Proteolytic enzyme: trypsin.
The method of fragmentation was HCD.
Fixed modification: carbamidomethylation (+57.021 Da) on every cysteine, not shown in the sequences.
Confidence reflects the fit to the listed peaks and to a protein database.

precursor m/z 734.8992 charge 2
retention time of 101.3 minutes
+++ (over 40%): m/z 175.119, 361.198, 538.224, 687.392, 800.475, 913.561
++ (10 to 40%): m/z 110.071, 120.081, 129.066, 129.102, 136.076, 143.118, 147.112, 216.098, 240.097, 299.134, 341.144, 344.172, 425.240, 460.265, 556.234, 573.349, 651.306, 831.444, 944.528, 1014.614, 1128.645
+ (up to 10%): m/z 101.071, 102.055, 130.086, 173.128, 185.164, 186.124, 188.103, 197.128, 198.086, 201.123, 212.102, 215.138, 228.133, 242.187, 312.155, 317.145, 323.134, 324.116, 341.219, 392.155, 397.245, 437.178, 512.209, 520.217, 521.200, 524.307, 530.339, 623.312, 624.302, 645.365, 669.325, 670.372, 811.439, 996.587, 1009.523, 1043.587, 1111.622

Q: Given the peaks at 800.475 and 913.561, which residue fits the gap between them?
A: gap=113.086; residue=leucine or isoleucine (L/I); residue mass=113.084

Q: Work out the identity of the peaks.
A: y1 +R = 175.119, y2 +W = 361.198, y3 +V = 460.265, y4 +L = 573.349, y5 +N = 687.392, y6 +L = 800.475, y7 +L = 913.561, y8 +T = 1014.614, y9 +N = 1128.645, b2 +(-17.03)-QQ = 240.097, b3 +T = 341.144, b5 +NT = 556.234, b6 +L = 669.325, b9 +LNL = 1009.523, y2-NH3 = 344.172, y9-NH3 = 1111.622, b3-H2O = 323.134, b3-NH3 = 324.116, b4-H2O = 437.178, b5-H2O = 538.224, b6-H2O = 651.306, a2 = 212.102, internal TN-CO = 188.103, internal TL-H2O = 197.128, internal TN-H2O = 198.086, internal TL = 215.138, internal TN = 216.098, internal LN = 228.133, internal TNT-H2O = 299.134, internal TNT = 317.145, internal LLN = 341.219, immonium Q = 101.071

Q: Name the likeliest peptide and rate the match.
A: (-17.03)-QQTNTLLNLVWR - almost certain